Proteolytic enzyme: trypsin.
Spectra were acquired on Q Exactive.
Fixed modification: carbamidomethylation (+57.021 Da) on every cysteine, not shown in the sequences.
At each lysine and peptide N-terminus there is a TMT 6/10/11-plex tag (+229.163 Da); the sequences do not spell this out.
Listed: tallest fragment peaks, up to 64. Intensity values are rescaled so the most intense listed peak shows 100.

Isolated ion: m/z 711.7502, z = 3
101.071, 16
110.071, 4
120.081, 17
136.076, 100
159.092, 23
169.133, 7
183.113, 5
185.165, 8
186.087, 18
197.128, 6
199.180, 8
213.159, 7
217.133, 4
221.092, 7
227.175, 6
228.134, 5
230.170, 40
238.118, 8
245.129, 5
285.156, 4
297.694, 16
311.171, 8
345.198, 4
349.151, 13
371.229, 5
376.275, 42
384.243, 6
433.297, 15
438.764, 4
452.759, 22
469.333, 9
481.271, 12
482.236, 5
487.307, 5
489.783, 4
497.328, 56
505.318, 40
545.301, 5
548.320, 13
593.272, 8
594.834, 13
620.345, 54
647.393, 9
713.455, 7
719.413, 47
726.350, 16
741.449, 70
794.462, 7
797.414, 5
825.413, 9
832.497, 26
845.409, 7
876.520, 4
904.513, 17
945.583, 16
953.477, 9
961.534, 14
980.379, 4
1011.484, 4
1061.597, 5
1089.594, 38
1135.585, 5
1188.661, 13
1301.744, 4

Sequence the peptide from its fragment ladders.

The neutral mass calculated from the precursor m/z 711.7502 and charge 3+ is 2132.229 Da.

With water plus a proton (19.018) as the starting point, the y ladder from the C-terminus reads:
y1 376.275: +357.257 = K(+229.16)
y2 505.318: +129.043 = E
y3 620.345: +115.027 = D
y4 719.413: +99.068 = V
y5 832.497: +113.084 = L/I
y6 945.583: +113.086 = L/I
Gap between the last y ion and the whole peptide (MH+): 1187.65 = a gap, not read here

b ions: N-terminus first, starting mass one proton (1.007):
b2 384.243: +383.236 = a gap, perhaps G + P, after taking off the terminal +229.16
b3 497.328: +113.085 = L/I
b5 741.449: +244.121 = a gap, perhaps F + P, or L/I + M
b6 904.513: +163.064 = Y
b7 961.534: +57.021 = G
b8 1089.594: +128.060 = Q
b9 1188.661: +99.067 = V
b10 1301.744: +113.083 = L/I

The steps fix [383.236 Da]L[244.121 Da]YGQVLLVDEK, where a mass stands for residues that they leave open. Any L could be I.

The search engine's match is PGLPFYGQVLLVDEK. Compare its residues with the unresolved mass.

383.236 = [TMT6plex]-PG (calculated 383.237)
244.121 = PF (calculated 244.121)
Whole peptide: calculated 2132.229 Da, measured 2132.229.

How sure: 0.99
Ions assigned: y1 at 376.275; y2 at 505.318; y3 at 620.345; y4 at 719.413; y5 at 832.497; y6 at 945.583; b2 at 384.243; b3 at 497.328; b5 at 741.449; b6 at 904.513; b7 at 961.534; b8 at 1089.594; b9 at 1188.661; b10 at 1301.744; y2-18 at 487.307; a3 at 469.333; a5 at 713.455; a6 at 876.520; a8 at 1061.597; int VL-28 at 185.165; int GQ at 186.087; int LL-28 at 199.180; int VL at 213.159; int PF-28 at 217.133; int YG at 221.092; int LL at 227.175; int QV at 228.134; int PF at 245.129; int GQV at 285.156; int YGQ at 349.151; int PFYGQ at 593.272; Q immonium at 101.071; F immonium at 120.081; Y immonium at 136.076; whole tag at 230.170